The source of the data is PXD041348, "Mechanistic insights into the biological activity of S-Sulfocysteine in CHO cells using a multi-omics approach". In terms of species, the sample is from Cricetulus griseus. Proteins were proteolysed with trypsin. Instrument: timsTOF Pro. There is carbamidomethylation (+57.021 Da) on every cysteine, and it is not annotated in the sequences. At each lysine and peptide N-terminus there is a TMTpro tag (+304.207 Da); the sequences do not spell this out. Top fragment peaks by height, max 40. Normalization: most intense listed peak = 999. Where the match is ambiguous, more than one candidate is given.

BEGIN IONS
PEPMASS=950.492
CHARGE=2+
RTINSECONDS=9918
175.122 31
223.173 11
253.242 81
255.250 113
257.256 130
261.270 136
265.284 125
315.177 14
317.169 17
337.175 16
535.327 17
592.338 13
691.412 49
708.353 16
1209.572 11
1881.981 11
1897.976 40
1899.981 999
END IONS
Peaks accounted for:
175.12: y1
315.18: y3-H2O
535.33: b2
592.34: b3
691.41: b4
708.35: y6
1209.57: y11
1899.98: prec
Assignment: MVGVPAAFDMMLTGR [90%]
Formula: C77[13C]7H139N19[15N]2O22S3
Bond coverage: 5 of 14
Taxon: Cricetulus griseus
Precursor neutral mass: 1898.969 Da
Order not shown by the fragments: M1-V2, P5-D9, M10-G14